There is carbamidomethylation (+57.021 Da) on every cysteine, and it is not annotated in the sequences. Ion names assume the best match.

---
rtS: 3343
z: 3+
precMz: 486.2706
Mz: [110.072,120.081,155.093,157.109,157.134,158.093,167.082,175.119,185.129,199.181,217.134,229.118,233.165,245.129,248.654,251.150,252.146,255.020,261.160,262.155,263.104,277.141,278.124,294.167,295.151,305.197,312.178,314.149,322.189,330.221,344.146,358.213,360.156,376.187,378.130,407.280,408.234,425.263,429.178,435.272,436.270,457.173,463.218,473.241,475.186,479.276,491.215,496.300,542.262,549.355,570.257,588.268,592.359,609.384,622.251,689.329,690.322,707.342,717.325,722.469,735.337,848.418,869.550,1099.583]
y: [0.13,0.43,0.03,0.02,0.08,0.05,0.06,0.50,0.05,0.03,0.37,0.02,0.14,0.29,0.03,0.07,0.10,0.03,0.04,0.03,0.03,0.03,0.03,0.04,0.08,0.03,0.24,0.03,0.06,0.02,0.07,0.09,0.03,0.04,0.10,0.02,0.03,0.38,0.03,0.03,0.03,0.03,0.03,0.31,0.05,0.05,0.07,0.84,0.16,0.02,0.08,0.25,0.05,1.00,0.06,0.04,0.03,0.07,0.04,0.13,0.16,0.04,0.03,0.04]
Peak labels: 609.384 -> y(5); 496.300 -> y(4); 175.119 -> y(1); 120.081 -> immonium F; 425.263 -> y(3); 217.134 -> a(2); 473.241 -> b(4); 245.129 -> b(2); 588.268 -> b(5); 312.178 -> y(2); 735.337 -> b(6); 233.165 -> internal FI-CO; 110.072 -> immonium H; 722.469 -> y(6); 378.130 -> internal DDF; 358.213 -> b(3); 570.257 -> b(5)-H2O; 157.134 -> internal LA-CO; 295.151 -> y(2)-NH3; 707.342 -> a(6); 491.215 -> internal FIDD; 344.146 -> internal IDD; 251.150 -> internal LH; 322.189 -> internal ALH; 592.359 -> y(5)-NH3; 185.129 -> internal LA; 158.093 -> y(1)-NH3; 479.276 -> y(4)-NH3; 294.167 -> y(2)-H2O; 261.160 -> internal FI; 1099.583 -> y(9); 848.418 -> b(7); 376.187 -> internal FID; 717.325 -> b(6)-H2O; 435.272 -> y(7)²⁺; 305.197 -> y(5)²⁺; 263.104 -> internal DF; 248.654 -> y(4)²⁺; 408.234 -> y(3)-NH3; 330.221 -> a(3); 229.118 -> internal ID; 157.109 -> y(1)-H2O
Best candidate: PFIDDFILALHR (99%)
Molecular formula: C70H105N17O17
Cleavages seen: 10 of 11
Source protein: Calcium/calmodulin-dependent protein kinase kinase 1 (CAMKK1, Q8N5S9)
Location: 352-363

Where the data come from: This sample is of Homo sapiens origin. The experiment used HCD for fragmentation.